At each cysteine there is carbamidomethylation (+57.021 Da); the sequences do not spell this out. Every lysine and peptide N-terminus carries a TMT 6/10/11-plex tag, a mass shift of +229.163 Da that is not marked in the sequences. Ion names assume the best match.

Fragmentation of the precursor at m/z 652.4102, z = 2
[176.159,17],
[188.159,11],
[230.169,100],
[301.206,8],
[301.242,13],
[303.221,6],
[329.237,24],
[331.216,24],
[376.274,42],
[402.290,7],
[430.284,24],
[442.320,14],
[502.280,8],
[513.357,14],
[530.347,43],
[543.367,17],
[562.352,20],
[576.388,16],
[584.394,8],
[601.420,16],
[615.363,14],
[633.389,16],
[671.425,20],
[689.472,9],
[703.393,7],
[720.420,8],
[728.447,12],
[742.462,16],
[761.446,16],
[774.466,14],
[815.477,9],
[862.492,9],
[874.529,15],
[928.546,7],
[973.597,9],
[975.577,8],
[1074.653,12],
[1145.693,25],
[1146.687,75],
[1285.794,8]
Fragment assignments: 376.27: y1+, 562.35: y2+, 633.39: y3+, 761.45: y4+, 874.53: y5+, 973.60: y6+, 331.22: b1+, 430.28: b2+, 543.37: b3+, 671.43: b4+, 742.46: b5+, 928.55: b6+, 303.22: a1+, 402.29: a2+, 230.17: whole tag
Possible identities:
#1 TVIQAWK [99%]
Modifications: only the fixed ones
Formula: C56[13C]8H104N12[15N]2O14
Monoisotopic mass: 1302.8066 Da
Precursor error: -0.5 ppm
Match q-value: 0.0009
Protein: Beta-hexosaminidase (NEMVEDRAFT_v1g248668, A7T3N0)
Organism: Nematostella vectensis
Measured neutral mass: 1302.806 Da
Order not shown by the fragments: none

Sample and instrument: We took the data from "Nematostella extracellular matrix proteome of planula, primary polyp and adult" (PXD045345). Organism(s): Nematostella vectensis. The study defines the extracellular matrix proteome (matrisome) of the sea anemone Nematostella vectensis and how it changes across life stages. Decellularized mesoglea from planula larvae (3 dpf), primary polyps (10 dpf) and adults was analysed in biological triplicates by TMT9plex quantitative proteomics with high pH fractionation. Proteins were proteolysed with trypsin. MS used: Q Exactive.